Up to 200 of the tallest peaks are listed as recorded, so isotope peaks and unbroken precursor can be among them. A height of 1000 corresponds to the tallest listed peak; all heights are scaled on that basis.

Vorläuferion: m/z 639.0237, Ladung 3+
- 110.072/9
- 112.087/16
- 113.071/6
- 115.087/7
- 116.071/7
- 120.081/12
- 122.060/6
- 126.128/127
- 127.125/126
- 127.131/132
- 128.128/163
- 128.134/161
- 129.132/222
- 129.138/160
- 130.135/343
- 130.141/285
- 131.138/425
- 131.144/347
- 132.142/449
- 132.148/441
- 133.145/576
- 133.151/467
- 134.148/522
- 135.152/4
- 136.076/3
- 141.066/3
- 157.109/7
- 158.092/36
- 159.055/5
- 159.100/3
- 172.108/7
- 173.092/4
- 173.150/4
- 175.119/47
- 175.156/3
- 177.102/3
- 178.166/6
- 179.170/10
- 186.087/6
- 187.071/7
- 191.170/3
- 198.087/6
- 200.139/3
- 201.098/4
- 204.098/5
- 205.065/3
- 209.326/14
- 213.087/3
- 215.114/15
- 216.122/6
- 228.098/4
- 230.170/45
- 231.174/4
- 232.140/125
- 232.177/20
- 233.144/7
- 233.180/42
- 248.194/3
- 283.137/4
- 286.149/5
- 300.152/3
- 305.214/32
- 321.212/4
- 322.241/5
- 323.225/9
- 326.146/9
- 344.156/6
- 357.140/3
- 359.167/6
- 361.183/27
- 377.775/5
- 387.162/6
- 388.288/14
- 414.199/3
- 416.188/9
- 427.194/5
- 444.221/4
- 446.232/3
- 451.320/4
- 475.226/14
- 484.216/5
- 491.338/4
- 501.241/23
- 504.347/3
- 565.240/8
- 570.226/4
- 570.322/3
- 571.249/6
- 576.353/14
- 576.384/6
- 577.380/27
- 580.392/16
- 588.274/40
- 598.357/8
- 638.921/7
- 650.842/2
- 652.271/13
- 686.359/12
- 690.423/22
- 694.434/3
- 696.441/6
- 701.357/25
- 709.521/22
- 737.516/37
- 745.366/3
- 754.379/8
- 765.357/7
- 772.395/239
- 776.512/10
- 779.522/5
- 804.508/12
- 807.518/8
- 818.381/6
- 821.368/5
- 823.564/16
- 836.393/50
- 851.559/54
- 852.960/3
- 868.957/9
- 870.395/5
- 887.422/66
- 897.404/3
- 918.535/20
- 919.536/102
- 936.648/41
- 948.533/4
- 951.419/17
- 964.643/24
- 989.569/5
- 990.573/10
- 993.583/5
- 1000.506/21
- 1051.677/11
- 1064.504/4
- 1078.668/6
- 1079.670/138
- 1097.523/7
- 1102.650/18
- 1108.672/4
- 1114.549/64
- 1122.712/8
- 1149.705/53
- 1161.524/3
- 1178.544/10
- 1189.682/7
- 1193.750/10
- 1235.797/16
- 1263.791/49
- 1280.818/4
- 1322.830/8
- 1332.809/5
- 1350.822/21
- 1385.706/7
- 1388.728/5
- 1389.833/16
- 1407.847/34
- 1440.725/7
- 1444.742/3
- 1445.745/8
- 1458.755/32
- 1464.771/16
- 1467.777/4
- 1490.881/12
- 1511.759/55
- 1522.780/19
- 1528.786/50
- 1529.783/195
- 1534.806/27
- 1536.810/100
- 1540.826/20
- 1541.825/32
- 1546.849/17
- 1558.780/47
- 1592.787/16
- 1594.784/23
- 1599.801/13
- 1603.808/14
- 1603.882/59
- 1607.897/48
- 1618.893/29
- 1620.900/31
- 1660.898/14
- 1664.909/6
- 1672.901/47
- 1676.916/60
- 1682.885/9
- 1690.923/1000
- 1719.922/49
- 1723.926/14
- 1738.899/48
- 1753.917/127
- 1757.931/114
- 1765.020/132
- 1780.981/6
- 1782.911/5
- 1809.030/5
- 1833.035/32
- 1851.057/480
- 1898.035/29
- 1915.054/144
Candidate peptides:
1) (+304.21)-K(+304.21)NIDALSGM(+15.99)EGR	very strong, 99%
PTMs: a TMTpro tag on the N-terminus, a TMTpro tag on K1 and oxidation on M9
Calculated monoisotopic mass: 1914.0490 Da
Mass error: +0.1 ppm
Protein's organism: Python bivittatus
Observed mass: 1914.049 Da
Fragment ions: 175.119: y1 | 232.140: y2 | 361.183: y3 | 565.240: y5 | 652.271: y6 | 765.357: y7 | 836.393: y8 | 951.419: y9 | 1064.504: y10 | 1178.544: y11 | 737.516: b1 | 851.559: b2 | 964.643: b3 | 1079.670: b4 | 1263.791: b6 | 1350.822: b7 | 1407.847: b8 | 157.109: y1-H2O | 158.092: y1-NH3 | 215.114: y2-NH3 | 344.156: y3-NH3 | 444.221: y4-CH4SO | 501.241: y5-CH4SO | 588.274: y6-CH4SO | 701.357: y7-CH4SO | 772.395: y8-CH4SO | 818.381: y8-H2O | 887.422: y9-CH4SO | 1000.506: y10-CH4SO | 1114.549: y11-CH4SO | 1161.524: y11-NH3 | 1332.809: b7-H2O | 1389.833: b8-H2O | 1490.881: b9-CH4SO | 1723.926: b11-NH3 | 709.521: a1 | 823.564: a2 | 936.648: a3 | 1051.677: a4 | 1235.797: a6 | 1322.830: a7 | 1915.054: prec | 112.087: imm R-NH3 | 305.214: cleaved tag | 126.128: reporter | 127.125: reporter | 127.131: reporter | 128.128: reporter | 128.134: reporter | 129.132: reporter | 129.138: reporter | 130.135: reporter | 130.141: reporter | 131.138: reporter | 131.144: reporter | 132.142: reporter | 132.148: reporter | 133.145: reporter | 133.151: reporter | 134.148: reporter | 135.152: reporter | 233.144: y2+i

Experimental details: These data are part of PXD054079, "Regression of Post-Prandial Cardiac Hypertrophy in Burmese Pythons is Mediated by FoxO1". Derived from Python bivittatus. Experimental condition: material: heart ventricle tissue; mixed: pooled feeding timepoints (TMT multiplex). The proteins were cleaved with trypsin. The mass spectrometer was Q Exactive HF-X. Note that fragments of known charge are reported as if singly charged.